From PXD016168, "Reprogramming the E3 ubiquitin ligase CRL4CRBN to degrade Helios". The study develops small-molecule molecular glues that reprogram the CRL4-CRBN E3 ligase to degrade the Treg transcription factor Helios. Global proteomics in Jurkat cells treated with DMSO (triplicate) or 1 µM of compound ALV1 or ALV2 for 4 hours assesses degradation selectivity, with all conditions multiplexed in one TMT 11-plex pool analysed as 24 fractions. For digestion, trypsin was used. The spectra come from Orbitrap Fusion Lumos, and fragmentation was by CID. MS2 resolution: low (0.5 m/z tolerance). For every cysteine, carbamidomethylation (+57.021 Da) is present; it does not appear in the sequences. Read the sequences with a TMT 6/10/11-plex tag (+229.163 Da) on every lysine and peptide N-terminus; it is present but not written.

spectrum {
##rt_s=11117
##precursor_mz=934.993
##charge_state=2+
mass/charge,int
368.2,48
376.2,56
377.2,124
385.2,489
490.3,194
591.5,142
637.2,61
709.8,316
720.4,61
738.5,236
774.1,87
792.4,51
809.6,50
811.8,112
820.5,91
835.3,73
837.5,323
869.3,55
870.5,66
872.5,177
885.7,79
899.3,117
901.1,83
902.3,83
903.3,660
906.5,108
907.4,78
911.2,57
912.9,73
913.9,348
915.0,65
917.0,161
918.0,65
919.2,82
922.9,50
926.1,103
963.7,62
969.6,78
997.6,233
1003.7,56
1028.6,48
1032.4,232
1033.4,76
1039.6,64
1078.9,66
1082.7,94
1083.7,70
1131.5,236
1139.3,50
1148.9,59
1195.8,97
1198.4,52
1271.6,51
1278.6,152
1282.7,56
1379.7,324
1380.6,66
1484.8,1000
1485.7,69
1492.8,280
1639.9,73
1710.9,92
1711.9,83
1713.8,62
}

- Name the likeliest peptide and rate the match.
  FITFVCPTSSDPLR (0.99)

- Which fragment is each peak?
  368.2 -> y3-NH3 | 377.2 -> b1 | 385.2 -> y3 | 490.3 -> b2 | 591.5 -> b3 | 720.4 -> b4-H2O | 738.5 -> b4 | 809.6 -> a5 | 820.5 -> b5-NH3 | 837.5 -> b5 | 872.5 -> y8 | 926.1 -> parent-H2O++ | 969.6 -> a6 | 997.6 -> b6 | 1032.4 -> y9 | 1033.4 -> y9 M+1 | 1131.5 -> y10 | 1195.8 -> b8 | 1278.6 -> y11 | 1282.7 -> b9 | 1379.7 -> y12 | 1380.6 -> y12 M+1 | 1484.8 -> b11 | 1485.7 -> b11 M+1 | 1492.8 -> y13

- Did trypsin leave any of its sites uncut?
  None present.

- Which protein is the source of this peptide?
  Cap-specific mRNA (nucleoside-2'-O-)-methyltransferase 2 (CMTR2, Q8IYT2), residues 668 to 681.

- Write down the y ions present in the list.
  y3, y8, y9, y10, y11, y12 and y13.

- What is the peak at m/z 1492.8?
  Peak m/z 1492.8 -> y13: the last 13 residues (ITFVCPTSSDPLR), charge 1+.